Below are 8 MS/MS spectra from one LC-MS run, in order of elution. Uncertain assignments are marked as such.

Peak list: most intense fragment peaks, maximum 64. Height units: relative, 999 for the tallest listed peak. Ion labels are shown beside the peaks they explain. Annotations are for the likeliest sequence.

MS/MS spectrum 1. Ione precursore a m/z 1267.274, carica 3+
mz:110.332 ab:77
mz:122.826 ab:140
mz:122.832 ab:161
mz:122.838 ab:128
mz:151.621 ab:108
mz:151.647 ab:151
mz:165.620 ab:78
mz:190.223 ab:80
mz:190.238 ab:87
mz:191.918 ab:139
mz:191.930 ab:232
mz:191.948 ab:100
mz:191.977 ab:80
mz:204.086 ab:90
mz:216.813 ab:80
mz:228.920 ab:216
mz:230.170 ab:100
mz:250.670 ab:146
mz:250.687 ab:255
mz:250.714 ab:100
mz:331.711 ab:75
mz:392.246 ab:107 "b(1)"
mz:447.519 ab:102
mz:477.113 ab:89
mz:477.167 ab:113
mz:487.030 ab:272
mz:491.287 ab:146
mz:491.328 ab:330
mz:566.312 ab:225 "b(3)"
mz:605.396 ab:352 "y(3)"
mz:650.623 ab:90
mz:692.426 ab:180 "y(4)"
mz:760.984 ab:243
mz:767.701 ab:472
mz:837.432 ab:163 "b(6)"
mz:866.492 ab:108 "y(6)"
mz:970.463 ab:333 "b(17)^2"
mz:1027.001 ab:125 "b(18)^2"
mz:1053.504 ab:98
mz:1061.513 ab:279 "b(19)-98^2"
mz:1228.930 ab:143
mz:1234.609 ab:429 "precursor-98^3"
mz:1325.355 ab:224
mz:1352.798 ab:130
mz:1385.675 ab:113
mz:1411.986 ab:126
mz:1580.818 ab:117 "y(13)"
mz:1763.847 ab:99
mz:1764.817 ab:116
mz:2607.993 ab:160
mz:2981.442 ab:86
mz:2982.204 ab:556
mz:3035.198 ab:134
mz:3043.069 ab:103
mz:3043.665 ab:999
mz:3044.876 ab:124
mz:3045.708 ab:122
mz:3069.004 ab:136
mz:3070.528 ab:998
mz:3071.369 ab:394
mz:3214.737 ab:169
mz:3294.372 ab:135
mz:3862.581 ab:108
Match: (tmtpro)-SSSPSSPAAVNHHSSSDIS(ph)PVSNESTSSSPGK(tmtpro) - 0.90
From protein: Peroxisomal membrane protein PEX14 (Pex14, Q9R0A0)

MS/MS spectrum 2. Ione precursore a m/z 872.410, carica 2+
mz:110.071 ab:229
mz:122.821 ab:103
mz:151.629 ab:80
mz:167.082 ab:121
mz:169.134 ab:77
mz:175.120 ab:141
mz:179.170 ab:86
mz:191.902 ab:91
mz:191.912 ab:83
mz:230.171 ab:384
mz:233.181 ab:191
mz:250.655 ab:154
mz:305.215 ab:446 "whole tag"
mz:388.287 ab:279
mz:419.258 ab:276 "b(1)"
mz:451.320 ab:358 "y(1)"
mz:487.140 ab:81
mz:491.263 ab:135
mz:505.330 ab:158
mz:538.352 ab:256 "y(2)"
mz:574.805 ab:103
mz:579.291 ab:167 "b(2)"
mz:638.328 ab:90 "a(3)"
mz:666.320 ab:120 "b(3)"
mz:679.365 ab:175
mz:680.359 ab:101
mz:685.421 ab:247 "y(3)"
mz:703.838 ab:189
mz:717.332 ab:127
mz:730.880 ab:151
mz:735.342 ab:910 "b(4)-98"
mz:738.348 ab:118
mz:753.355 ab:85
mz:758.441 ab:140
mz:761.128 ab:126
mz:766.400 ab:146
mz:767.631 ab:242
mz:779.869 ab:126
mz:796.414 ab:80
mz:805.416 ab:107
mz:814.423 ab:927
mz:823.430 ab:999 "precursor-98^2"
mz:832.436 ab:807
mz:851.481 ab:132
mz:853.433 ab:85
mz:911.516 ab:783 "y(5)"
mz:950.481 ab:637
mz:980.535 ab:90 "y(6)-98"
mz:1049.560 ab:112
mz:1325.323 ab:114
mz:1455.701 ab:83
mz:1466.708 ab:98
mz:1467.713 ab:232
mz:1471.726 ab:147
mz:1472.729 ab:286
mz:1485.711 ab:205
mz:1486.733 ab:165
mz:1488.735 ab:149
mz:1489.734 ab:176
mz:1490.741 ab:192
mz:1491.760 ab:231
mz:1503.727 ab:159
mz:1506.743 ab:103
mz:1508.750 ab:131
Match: (tmtpro)-NC(cam)SS(ph)PEFSK(tmtpro) - 0.90
From protein: Copine-1 (Cpne1, Q8C166)

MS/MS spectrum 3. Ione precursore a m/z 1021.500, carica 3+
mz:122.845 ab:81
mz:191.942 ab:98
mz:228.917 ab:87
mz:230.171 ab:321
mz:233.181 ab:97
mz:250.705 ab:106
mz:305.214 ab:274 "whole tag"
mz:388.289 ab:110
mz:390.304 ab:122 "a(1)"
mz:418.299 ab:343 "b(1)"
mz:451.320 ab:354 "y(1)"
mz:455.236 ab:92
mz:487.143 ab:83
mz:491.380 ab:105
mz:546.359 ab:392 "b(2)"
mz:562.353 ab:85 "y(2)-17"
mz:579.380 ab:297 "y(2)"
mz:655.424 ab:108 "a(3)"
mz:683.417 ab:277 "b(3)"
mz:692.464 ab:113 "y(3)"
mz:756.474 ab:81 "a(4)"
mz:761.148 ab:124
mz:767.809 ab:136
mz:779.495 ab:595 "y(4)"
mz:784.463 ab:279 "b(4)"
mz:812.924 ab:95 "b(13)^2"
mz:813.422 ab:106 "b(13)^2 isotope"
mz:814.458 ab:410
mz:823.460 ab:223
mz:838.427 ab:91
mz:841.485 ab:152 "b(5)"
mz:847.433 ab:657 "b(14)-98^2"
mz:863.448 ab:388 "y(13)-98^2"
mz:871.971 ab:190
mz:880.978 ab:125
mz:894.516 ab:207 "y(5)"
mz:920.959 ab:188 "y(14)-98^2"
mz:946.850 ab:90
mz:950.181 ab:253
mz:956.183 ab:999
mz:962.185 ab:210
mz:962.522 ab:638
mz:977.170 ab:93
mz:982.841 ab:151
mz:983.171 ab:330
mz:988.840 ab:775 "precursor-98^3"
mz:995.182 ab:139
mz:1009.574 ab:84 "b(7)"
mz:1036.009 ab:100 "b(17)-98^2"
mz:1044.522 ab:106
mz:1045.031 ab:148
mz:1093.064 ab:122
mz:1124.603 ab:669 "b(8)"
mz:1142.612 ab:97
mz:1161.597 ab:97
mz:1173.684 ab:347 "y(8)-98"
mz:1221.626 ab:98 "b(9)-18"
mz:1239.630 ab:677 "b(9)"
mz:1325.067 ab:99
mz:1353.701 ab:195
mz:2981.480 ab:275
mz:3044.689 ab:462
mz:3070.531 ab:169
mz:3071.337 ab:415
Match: (tmtpro)-LQHTGPADDGATRS(ph)PS(ph)IDSIQK(tmtpro) - 0.99
From protein: Plakophilin-4 (Pkp4, Q68FH0)

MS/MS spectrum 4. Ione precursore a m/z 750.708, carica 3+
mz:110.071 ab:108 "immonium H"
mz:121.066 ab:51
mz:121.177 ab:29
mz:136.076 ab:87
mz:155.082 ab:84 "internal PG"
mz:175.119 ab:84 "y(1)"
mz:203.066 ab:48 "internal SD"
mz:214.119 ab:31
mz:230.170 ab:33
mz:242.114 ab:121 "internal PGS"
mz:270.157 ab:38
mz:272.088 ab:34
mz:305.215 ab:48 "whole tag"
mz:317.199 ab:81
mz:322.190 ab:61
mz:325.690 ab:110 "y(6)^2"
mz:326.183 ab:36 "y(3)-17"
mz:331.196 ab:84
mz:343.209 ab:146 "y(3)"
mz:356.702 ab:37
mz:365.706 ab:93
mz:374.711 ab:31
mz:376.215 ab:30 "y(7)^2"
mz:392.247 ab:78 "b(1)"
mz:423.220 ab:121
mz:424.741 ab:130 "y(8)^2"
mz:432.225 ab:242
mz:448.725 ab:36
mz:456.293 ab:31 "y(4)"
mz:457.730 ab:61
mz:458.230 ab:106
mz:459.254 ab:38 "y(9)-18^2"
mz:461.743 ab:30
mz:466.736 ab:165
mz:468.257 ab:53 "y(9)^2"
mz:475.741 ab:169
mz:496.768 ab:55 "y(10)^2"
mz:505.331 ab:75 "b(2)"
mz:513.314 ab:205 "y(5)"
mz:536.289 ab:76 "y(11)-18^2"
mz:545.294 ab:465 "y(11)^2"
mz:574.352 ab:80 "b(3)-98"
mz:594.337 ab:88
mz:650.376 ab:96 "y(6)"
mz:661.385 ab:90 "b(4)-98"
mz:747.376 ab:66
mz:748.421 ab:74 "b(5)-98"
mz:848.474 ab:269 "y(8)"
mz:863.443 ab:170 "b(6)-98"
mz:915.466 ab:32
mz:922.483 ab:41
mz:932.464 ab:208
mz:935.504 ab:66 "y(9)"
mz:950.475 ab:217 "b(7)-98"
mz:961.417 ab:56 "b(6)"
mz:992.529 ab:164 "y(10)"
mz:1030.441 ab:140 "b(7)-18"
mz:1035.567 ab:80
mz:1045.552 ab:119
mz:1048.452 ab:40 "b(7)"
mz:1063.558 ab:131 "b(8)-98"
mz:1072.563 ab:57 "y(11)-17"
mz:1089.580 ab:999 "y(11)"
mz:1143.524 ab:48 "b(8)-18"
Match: (tmtpro)-SLS(ph)SSDSLPGSPTHGLPAR - 0.65; else (tmtpro)-SLSS(ph)SDSLPGSPTHGLPAR - 0.25; else (tmtpro)-SLSSS(ph)DSLPGSPTHGLPAR - 0.05
From protein: Microtubule-associated serine/threonine-protein kinase 1 (Mast1, Q9R1L5)

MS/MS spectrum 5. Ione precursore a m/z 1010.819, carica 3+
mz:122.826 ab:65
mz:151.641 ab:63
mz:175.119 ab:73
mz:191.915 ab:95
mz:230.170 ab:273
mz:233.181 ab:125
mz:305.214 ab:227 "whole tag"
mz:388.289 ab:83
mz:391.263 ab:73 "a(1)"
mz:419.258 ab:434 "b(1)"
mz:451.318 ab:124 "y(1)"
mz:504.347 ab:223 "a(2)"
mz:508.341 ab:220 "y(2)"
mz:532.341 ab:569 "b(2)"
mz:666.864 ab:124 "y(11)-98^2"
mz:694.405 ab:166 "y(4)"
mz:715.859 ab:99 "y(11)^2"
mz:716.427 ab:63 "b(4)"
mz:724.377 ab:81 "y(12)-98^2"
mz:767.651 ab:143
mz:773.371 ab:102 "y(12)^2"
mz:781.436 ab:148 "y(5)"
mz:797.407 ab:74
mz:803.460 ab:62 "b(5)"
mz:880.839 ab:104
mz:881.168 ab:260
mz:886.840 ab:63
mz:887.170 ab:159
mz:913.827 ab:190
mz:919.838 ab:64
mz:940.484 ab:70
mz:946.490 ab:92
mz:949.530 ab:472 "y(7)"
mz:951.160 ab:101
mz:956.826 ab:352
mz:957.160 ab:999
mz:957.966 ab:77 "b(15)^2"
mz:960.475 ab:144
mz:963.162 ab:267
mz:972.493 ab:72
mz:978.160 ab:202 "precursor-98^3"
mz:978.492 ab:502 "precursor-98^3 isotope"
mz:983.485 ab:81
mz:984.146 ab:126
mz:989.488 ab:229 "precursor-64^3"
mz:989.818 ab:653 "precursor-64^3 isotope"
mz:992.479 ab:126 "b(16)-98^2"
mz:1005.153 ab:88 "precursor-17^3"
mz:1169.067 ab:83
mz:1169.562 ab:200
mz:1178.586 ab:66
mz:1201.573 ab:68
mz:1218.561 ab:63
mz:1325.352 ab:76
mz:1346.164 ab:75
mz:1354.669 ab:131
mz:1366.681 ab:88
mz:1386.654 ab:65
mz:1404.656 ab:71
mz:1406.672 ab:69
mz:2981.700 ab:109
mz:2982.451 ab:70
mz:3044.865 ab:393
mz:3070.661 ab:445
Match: (tmtpro)-NLPSSM(ox)FVSSDDASRS(ph)PASGEGK(tmtpro) - 0.95
From protein: Lariat debranching enzyme (Dbr1, Q923B1)

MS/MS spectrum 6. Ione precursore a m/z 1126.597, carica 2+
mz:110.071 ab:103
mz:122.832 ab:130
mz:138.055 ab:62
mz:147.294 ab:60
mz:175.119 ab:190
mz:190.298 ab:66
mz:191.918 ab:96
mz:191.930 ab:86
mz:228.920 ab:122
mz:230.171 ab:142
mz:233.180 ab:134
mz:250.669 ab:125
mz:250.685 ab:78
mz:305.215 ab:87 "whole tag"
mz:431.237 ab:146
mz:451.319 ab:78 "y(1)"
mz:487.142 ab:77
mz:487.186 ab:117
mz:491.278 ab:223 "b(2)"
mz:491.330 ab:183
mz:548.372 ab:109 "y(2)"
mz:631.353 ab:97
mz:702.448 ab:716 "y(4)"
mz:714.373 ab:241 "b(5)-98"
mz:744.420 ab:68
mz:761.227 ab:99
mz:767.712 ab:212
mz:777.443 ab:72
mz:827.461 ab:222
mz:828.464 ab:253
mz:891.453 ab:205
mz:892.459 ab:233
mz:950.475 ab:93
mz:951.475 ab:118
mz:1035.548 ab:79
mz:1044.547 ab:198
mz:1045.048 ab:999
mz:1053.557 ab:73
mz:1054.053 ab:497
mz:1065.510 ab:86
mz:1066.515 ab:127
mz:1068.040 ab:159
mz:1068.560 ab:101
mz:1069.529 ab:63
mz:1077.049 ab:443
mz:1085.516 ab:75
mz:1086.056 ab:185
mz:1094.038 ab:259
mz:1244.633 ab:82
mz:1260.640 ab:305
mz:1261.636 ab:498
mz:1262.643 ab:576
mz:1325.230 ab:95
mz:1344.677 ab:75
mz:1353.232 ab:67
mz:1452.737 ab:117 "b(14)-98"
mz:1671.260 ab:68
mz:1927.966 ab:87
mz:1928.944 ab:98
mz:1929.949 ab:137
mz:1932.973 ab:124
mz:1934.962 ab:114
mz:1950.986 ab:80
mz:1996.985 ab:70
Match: (tmtpro)-GEPGS(ph)PGAAGQSGLPGPK(tmtpro) - 0.85
From protein: Collagen alpha-1(XXV) chain (Col25a1, Q99MQ5)

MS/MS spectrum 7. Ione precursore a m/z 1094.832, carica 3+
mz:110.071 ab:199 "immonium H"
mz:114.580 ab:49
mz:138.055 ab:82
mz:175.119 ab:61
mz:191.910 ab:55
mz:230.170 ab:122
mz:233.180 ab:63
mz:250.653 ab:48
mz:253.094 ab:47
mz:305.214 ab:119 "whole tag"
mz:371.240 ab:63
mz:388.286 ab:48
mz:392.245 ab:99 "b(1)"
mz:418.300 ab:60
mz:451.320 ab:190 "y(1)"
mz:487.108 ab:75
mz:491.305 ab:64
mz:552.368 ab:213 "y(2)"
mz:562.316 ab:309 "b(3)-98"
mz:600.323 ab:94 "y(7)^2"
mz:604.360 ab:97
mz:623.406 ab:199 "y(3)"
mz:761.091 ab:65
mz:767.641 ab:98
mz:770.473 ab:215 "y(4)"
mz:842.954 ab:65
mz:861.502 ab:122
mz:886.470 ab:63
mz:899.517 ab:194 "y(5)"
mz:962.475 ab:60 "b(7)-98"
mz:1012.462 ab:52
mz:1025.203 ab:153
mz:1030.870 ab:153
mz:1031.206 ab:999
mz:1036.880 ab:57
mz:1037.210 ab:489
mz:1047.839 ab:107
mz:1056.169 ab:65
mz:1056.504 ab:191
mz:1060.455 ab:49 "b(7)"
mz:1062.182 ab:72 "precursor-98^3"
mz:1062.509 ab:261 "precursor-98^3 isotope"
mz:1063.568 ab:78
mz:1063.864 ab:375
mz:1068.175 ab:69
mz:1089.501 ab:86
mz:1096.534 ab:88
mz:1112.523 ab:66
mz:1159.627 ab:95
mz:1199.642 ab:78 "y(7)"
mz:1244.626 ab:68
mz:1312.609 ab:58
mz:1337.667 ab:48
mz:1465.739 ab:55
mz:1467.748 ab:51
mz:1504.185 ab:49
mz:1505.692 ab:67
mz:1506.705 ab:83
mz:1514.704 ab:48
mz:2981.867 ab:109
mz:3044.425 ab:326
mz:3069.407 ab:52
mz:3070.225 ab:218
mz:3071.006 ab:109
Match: (tmtpro)-STS(ph)PTSDSISSSSSSADDHYEFATK(tmtpro) - 0.75; else (tmtpro)-ST(ph)SPTSDSISSSSSSADDHYEFATK(tmtpro) - 0.10
From protein: Forkhead box protein N3 (Foxn3, Q499D0)

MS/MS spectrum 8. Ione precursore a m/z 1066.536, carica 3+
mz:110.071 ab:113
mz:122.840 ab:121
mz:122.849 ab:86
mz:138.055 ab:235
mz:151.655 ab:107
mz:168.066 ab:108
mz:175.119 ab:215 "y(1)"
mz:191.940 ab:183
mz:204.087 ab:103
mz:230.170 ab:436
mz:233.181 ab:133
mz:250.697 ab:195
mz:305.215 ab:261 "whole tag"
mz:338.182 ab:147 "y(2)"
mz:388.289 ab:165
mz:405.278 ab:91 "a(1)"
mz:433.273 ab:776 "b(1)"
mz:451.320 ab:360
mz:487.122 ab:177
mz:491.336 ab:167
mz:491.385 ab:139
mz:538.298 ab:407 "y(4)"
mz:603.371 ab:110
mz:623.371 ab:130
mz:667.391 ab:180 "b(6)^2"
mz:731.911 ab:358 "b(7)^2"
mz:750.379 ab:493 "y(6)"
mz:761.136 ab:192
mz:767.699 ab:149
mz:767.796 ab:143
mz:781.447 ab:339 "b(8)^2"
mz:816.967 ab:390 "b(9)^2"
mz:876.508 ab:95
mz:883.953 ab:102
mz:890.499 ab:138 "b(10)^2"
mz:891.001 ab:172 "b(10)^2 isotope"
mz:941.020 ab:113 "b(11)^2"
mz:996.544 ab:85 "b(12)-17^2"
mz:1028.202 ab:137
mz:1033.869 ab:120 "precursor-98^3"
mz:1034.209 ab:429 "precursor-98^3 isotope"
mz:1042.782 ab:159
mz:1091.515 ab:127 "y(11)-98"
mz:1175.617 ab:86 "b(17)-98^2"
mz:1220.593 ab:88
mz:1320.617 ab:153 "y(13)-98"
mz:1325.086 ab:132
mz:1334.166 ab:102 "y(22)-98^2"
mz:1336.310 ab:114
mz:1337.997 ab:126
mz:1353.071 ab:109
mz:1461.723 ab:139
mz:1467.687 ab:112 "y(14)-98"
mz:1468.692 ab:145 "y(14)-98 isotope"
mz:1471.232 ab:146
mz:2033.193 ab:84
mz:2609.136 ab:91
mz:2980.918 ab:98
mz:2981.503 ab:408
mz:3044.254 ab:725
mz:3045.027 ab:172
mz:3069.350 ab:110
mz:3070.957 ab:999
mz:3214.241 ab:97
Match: (tmtpro)-QPNK(tmtpro)QEEVAFTQGSAGS(ph)PDTVYR - 0.90; else (tmtpro)-QPNK(tmtpro)QEEVAFTQGS(ph)AGSPDTVYR - 0.10
From protein: Zinc finger protein 180 (Zfp180, Q6NZI9)

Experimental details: Material from Mus musculus was analysed. Conditions of this sample: material: whole brain; time: postnatal day 21; extract: phosphopeptide immunoaffinity enrichment. Digest: trypsin. Precursors were fragmented using HCD; instrument: Orbitrap Fusion.